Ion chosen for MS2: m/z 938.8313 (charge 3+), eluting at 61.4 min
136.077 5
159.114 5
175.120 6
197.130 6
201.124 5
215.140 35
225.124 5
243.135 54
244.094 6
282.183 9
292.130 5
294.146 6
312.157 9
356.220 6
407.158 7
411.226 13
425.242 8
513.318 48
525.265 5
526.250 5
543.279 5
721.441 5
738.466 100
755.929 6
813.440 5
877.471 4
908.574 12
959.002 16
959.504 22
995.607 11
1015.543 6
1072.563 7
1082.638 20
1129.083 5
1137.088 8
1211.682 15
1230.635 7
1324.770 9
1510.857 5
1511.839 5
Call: LELSVENIYQDWLESSGIPKPLQR, probability 99%
Modifications: none
Molecular formula: C127H200N32O40
Calculated monoisotopic mass: 2813.4600 Da
Error: +4.3 ppm
Intensity explained: 85%
Precursor neutral mass: 2813.472 Da
Matched peaks:
136.077 5 immonium Y
159.114 5 ?
175.120 6 y1
197.130 6 ?
201.124 5 int. LS
215.140 35 a2
225.124 5 b2-H2O
243.135 54 b2
244.094 6 int. EN
282.183 9 ?
292.130 5 int. YQ
294.146 6 ?
312.157 9 ?
356.220 6 b3
407.158 7 int. YQD
411.226 13 ?
425.242 8 b4-H2O
513.318 48 y4
525.265 5 ?
526.250 5 ?
543.279 5 ?
721.441 5 y6-NH3
738.466 100 y6
755.929 6 y13^2
813.440 5 y14^2
877.471 4 y15^2
908.574 12 y8
959.002 16 y16^2
959.504 22 y16^2 13C
995.607 11 y9
1015.543 6 y17^2
1072.563 7 y18^2
1082.638 20 y10
1129.083 5 ?
1137.088 8 y19^2
1211.682 15 y11
1230.635 7 ?
1324.770 9 y12
1510.857 5 y13
1511.839 5 ?

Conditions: The biological source of the sample is Homo sapiens. Proteins were subjected to digestion with trypsin. Peptides were fragmented with HCD.